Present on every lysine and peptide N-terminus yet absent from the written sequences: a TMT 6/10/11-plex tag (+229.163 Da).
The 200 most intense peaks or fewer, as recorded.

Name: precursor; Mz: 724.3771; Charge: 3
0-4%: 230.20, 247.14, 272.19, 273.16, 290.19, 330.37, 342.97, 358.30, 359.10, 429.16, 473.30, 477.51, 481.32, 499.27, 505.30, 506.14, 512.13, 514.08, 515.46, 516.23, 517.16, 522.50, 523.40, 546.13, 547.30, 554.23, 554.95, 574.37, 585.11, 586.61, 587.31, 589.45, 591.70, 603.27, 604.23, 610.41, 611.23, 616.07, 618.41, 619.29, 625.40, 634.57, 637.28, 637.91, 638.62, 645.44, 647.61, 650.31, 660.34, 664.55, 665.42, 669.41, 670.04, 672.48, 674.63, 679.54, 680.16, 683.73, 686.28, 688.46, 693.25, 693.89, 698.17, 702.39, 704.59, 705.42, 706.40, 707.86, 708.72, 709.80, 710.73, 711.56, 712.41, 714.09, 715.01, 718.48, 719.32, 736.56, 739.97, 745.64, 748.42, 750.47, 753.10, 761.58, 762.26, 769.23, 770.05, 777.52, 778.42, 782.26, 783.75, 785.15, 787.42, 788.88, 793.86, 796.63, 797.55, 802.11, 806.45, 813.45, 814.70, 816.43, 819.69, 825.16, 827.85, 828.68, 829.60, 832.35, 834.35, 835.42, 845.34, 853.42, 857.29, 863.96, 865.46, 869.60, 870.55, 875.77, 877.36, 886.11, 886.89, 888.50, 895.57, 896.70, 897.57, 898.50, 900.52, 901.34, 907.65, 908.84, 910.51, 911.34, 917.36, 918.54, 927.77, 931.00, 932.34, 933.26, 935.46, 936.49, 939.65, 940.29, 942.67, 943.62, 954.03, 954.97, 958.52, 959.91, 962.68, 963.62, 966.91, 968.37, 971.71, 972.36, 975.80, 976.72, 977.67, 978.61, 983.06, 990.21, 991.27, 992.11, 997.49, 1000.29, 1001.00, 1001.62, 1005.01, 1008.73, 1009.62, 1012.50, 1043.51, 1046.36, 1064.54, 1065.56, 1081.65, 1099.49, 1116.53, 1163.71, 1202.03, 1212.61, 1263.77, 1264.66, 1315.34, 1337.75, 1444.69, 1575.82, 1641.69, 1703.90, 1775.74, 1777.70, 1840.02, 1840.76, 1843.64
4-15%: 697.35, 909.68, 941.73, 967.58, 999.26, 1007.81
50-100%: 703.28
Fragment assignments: b12(2+) (941.73); b13(2+) (999.26); b8-NH3(2+) (703.28)
Candidate sequences: {"QFLSETEKM[Oxidation]SPEDR": "strong"}
PTMs: oxidation on M9 | Elemental formula: C87[13C]8H153N21[15N]2O32S | Monoisotopic mass: 2170.0982 Da | Error: +5.2 ppm | From protein: Ubiquitin carboxyl-terminal hydrolase isozyme L1 (UCHL1, P09936) | Position in protein: 116-129

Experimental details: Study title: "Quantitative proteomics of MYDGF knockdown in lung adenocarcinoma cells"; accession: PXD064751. The origin of the sample is Homo sapiens. The protein sample was treated with trypsin for digestion. Mass spectrometer: Orbitrap Fusion Lumos. Fragmentation method: CID. Low-resolution MS/MS; allow 0.5 m/z on fragment masses.